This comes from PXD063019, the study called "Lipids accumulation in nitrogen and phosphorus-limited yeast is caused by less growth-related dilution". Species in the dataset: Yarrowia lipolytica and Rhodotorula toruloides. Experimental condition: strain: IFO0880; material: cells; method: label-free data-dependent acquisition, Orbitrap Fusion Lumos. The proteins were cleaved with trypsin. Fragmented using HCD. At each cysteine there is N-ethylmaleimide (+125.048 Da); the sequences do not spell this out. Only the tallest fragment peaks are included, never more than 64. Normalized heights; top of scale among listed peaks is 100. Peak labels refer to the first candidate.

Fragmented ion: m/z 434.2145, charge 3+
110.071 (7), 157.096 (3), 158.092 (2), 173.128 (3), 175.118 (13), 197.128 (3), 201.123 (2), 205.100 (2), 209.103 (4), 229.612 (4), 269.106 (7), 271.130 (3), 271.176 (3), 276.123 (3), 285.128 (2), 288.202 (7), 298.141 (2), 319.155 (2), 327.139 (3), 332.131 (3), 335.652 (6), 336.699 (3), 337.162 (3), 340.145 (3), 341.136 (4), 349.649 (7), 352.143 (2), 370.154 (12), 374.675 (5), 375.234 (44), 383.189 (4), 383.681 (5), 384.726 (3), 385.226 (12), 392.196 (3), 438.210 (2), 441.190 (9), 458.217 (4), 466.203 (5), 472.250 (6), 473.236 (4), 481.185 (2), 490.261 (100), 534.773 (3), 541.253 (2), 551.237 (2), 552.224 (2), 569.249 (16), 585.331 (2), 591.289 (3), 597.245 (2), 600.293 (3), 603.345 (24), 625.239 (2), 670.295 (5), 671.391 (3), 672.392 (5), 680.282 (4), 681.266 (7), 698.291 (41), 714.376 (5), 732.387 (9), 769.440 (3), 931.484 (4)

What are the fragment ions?
| m/z | ion |
|---|---|
| 175.12 | y1 |
| 288.20 | y2 |
| 375.23 | y3 |
| 490.26 | y4 |
| 603.35 | y5 |
| 732.39 | y6 |
| 931.48 | y8 |
| 534.77 | y9++ |
| 600.29 | y10++ |
| 370.15 | b3 |
| 441.19 | b4 |
| 569.25 | b5 |
| 285.13 | b5++ |
| 698.29 | b6 |
| 349.65 | b6++ |
| 158.09 | y1-NH3 |
| 271.18 | y2-NH3 |
| 472.25 | y4-H2O |
| 473.24 | y4-NH3 |
| 585.33 | y5-H2O |
| 714.38 | y6-H2O |
| 591.29 | y10-H2O++ |
| 352.14 | b3-H2O |
| 551.24 | b5-H2O |
| 552.22 | b5-NH3 |
| 276.12 | b5-H2O++ |
| 680.28 | b6-H2O |
| 681.27 | b6-NH3 |
| 341.14 | b6-NH3++ |
| 205.10 | a2 |
| 541.25 | a5 |
| 670.30 | a6 |
| 173.13 | internal SI-CO |
| 201.12 | internal SI |
| 209.10 | internal HA |
| 269.11 | internal MH |
| 337.16 | internal HAQ |
| 340.15 | internal MHA |
| 466.20 | internal HAQE |
| 110.07 | H immonium |

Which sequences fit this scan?
TMHAQELDSIR (99%)

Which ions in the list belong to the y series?
y1, y2, y3, y4, y5, y6, y8, y9 and y10.

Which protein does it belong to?
BY PROTMAP: gi|647401328|emb|CDR47500.1| RHTO0S14e04324g1_1 [Rhodosporidium toruloides] (FGENESH: predicted gene_2.675, A0A0K3CAS6, Rhodotorula toruloides), residues 594 to 604 (shared; other genes: 1).

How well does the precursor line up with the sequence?
The deviation from the calculated m/z of 434.2153 is -1.9 ppm.